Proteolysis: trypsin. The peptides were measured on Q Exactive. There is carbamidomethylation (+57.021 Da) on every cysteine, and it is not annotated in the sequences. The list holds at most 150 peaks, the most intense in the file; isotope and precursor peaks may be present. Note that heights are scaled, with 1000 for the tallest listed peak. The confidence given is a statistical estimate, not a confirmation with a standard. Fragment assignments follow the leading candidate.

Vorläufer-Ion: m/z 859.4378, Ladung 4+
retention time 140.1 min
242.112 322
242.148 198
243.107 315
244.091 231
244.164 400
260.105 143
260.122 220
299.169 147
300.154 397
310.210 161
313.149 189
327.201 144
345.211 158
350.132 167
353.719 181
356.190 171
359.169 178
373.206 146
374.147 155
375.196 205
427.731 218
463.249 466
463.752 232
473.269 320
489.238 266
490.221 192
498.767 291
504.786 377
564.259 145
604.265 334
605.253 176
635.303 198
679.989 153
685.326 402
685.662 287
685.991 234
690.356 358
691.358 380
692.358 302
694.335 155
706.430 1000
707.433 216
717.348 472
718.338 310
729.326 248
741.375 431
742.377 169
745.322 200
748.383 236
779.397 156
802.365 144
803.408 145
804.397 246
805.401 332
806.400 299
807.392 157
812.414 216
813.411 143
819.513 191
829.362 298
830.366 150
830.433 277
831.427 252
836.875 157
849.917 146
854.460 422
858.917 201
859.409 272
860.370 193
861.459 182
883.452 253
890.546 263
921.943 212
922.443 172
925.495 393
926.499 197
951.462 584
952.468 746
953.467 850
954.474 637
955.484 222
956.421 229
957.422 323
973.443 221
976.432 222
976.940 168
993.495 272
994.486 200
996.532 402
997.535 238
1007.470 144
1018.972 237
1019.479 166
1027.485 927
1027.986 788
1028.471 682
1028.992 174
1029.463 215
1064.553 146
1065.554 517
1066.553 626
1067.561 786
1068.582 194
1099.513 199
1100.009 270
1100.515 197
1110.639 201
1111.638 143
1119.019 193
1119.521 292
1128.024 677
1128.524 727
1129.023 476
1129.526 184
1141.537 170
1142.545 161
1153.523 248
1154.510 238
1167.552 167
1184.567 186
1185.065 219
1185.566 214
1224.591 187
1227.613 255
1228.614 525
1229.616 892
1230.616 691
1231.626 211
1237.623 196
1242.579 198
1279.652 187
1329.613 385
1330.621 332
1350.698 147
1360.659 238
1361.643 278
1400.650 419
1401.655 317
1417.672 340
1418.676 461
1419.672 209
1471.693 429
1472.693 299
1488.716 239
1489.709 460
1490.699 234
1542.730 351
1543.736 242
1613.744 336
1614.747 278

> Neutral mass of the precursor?
With 1.00728 as the proton mass, (m/z − 1.00728) × 4 = 3433.722 Da.

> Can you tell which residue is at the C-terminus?
Lysine, i.e. K.

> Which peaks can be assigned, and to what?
{"242.112": "int(GSP)", "242.148": "int(ALG)", "260.122": "int(AST)", "299.169": "int(ALGG)", "300.154": "b3", "313.149": "int(PNT)", "327.201": "int(LAAA)", "373.206": "int(ASTL)", "685.326": "y20(3+)", "685.662": "y20(3+)+i", "685.991": "y20(3+)+2i", "741.375": "b7", "742.377": "b7+i", "807.392": "y16(2+)", "829.362": "y7", "830.366": "y7+i", "854.460": "b8", "921.943": "y18(2+)", "922.443": "y18(2+)+i", "925.495": "b9", "926.499": "b9+i", "957.422": "y8", "996.532": "b10", "997.535": "b10+i", "1018.972": "y20-NH3(2+)", "1019.479": "y20-NH3(2+)+i", "1027.485": "y20(2+)", "1027.986": "y20(2+)+i", "1067.561": "b11", "1099.513": "y22(2+)", "1100.009": "y22(2+)+i", "1100.515": "y22(2+)+2i", "1119.019": "y23-H2O(2+)", "1119.521": "y23-NH3(2+)", "1128.024": "y23(2+)", "1128.524": "y23(2+)+i", "1129.023": "y23(2+)+2i", "1129.526": "y23(2+)+3i", "1141.537": "y10", "1142.545": "y10+i", "1184.567": "y24(2+)", "1185.065": "y24(2+)+i", "1185.566": "y24(2+)+2i", "1224.591": "y11-H2O", "1242.579": "y11", "1329.613": "y12", "1330.621": "y12+i", "1400.650": "y13", "1401.655": "y13+i", "1471.693": "y14", "1472.693": "y14+i", "1542.730": "y15", "1543.736": "y15+i"}

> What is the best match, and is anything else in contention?
IADLEAQLAAALGGSPNTQAAAASTLAQSHEEAEK
Chance of being right: 90%

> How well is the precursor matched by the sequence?
Using the theoretical m/z of 859.4313, one obtains an error of +7.6 ppm.

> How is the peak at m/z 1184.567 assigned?
Identity of m/z 1184.567: y24(2+) - the last 24 residues (LGGSPNTQAAAASTLAQSHEEAEK), charge 2+.

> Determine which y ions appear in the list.
y7, y8, y10, y11, y12, y13, y14, y15, y16, y18, y20, y22, y23 and y24.